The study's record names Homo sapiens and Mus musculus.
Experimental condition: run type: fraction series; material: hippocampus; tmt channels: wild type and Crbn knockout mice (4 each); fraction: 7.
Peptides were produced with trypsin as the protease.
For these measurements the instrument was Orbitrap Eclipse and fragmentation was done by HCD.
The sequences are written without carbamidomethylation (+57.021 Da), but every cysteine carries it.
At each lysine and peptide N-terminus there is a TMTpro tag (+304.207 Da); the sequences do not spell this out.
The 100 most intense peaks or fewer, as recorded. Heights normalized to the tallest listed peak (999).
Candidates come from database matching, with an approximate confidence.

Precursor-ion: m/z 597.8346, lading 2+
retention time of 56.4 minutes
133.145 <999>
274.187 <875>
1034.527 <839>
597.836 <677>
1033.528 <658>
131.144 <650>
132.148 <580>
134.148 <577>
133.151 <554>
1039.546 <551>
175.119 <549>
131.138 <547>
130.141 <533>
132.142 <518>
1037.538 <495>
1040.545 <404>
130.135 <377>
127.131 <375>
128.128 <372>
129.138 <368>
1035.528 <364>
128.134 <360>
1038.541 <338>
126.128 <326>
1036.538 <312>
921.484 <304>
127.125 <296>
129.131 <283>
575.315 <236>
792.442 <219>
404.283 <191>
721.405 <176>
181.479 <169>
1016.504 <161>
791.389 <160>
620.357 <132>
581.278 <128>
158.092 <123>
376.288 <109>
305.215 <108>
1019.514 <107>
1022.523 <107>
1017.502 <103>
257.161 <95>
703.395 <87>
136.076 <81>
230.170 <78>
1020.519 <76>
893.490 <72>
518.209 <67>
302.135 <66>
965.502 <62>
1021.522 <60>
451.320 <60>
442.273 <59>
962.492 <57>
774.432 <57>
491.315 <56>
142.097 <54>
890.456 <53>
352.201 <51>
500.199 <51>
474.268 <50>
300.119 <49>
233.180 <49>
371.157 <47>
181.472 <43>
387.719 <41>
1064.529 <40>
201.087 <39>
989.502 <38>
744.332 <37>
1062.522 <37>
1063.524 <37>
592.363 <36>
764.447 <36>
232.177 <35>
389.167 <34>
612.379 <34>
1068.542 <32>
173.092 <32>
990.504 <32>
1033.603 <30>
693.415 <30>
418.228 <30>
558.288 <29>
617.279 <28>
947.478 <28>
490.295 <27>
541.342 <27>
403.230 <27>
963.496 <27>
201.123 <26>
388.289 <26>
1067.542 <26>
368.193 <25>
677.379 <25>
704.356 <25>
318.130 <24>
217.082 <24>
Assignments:
175.119,y1 +R
274.187,y2 +V
403.230,y3 +E
474.268,y4 +A
575.315,y5 +T
704.356,y6 +E
791.389,y7 +S
404.283,b1 +V
491.315,b2 +S
620.357,b3 +E
721.405,b4 +T
792.442,b5 +A
921.484,b6 +E
158.092,y1-17
257.161,y2-17
558.288,y5-17
703.395,b4-18
774.432,b5-18
376.288,a1
592.363,a3
693.415,a4
764.447,a5
893.490,a6
597.836,precursor^2
300.119,int. SET-18
302.135,int. ETA
318.130,int. SET
389.167,int. SETA
305.215,whole tag
126.128,tag reporter
127.125,tag reporter
127.131,tag reporter
128.128,tag reporter
128.134,tag reporter
129.131,tag reporter
129.138,tag reporter
130.135,tag reporter
130.141,tag reporter
131.138,tag reporter
131.144,tag reporter
132.142,tag reporter
132.148,tag reporter
133.145,tag reporter
133.151,tag reporter
134.148,tag reporter
Likeliest peptide: VSETAEVR
ID confidence: very high
Mods: only the fixed ones
Chemical formula: C44[13C]7H88N12[15N]2O18
Mass error: -2.5 ppm
Explained intensity: 66%
Bonds covered: 7 of 7
Taxon: Mus musculus
Order not shown by the fragments: none